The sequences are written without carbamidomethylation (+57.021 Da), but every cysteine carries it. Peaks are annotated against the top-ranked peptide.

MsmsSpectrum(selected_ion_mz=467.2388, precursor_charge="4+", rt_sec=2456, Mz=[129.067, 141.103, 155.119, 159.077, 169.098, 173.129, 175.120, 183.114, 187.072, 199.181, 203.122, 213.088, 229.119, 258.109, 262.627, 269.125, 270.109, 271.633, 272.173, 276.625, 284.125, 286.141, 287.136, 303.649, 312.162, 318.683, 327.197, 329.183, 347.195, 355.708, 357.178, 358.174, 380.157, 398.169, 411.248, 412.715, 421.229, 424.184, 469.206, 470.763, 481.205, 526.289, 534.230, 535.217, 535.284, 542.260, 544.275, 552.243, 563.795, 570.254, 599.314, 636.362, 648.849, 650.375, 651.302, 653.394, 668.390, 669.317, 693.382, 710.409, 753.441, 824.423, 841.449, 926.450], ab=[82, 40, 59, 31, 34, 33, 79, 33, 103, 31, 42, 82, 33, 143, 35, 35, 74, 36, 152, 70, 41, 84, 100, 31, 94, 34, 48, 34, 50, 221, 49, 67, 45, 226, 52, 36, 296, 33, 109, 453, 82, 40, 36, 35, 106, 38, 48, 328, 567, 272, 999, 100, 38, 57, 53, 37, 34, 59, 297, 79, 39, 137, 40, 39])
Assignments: 175.120: y1 +R, 272.173: y2 +P, 327.197: y5++ +PQR, 710.409: y6 +G, 355.708: y6++, 841.449: y7 +M, 421.229: y7++, 470.763: y8++ +V, 535.284: y9++ +E, 563.795: y10++ +G, 599.314: y11++ +A, 648.849: y12++ +V, 169.098: b2 +AP, 284.125: b3 +D, 469.206: b5 +GQ, 570.254: b6 +T, 669.317: b7 +V, 411.248: y3-NH3, 636.362: y5-NH3, 318.683: y5-NH3++, 693.382: y6-NH3, 347.195: y6-NH3++, 824.423: y7-NH3, 412.715: y7-NH3++, 552.243: b6-H2O, 141.103: a2, 542.260: a6, 129.067: internal AG, 159.077: internal GE-CO, 187.072: internal GE, 213.088: internal PD, 229.119: internal EV, 258.109: internal AGE, 269.125: internal GQT-H2O, 270.109: internal PDG, 286.141: internal GEV, 287.136: internal GQT, 329.183: internal QTV, 357.178: internal VAGE, 398.169: internal PDGQ
ID: APDGQTVAGEVMGPQRPR, probability 99%
Modifications: none
Calculated mass: 1864.9214 Da
Error: +2.5 ppm
Share of listed intensity explained: 84%
Bond coverage: 13 of 17
From protein: WD repeat-containing protein 44 (WDR44, Q5JSH3)
Position in protein: 324-341
Organism: Homo sapiens
Precursor neutral mass: 1864.926 Da

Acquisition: Material from Homo sapiens was analysed. Digest: trypsin. Method used for fragmentation: HCD.